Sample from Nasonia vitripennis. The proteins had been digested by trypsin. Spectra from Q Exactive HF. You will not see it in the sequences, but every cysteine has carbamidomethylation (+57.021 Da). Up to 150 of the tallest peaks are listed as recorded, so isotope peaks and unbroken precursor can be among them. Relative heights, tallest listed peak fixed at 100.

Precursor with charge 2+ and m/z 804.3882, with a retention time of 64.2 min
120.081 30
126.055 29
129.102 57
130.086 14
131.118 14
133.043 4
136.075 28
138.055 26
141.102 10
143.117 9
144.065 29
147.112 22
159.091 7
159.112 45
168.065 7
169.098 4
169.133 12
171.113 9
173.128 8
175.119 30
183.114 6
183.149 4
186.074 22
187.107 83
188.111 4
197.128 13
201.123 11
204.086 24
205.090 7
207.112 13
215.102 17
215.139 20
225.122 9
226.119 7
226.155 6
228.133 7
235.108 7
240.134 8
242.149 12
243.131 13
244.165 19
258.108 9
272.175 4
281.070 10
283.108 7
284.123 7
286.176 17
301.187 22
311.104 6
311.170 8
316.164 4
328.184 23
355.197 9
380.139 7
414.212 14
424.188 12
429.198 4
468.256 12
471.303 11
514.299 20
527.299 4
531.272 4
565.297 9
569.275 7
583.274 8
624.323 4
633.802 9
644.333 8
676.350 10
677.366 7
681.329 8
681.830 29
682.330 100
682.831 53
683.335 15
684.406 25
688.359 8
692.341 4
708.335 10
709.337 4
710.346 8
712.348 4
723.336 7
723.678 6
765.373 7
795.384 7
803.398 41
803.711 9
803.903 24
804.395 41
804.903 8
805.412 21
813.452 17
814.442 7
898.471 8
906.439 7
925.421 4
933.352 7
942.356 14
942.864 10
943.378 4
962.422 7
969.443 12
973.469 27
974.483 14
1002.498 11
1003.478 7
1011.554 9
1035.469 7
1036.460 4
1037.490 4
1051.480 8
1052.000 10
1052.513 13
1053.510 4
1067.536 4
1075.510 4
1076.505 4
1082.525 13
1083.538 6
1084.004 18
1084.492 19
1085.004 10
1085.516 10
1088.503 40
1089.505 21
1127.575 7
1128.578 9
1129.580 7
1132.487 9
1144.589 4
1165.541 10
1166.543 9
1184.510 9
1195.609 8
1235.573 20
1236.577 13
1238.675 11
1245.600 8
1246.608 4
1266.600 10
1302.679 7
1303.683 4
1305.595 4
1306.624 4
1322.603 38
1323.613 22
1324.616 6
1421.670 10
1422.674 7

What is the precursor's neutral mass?
1606.762 Da = 2 × (m/z − 1.00728).

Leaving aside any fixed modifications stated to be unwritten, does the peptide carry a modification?
No, none to report.

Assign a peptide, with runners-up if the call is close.
SVVSFDCEGINVGPK (confidence 99%)

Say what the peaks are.
120.081	imm F
129.102	y1-H2O
130.086	y1-NH3
133.043	imm C(cam)
147.112	y1
159.112	a2
169.098	b2-H2O
187.107	b2
188.111	b2 isotope
226.155	y2-H2O
244.165	y2
286.176	b3
301.187	y3
355.197	b4-H2O
514.299	y5
684.406	y7
795.384	precursor-H2O++
804.395	precursor++
804.903	precursor++ isotope
813.452	y8
973.469	y9
1088.503	y10
1089.505	y10 isotope
1235.573	y11
1236.577	y11 isotope
1322.603	y12
1323.613	y12 isotope
1324.616	y12 2nd isotope
1421.670	y13
1422.674	y13 isotope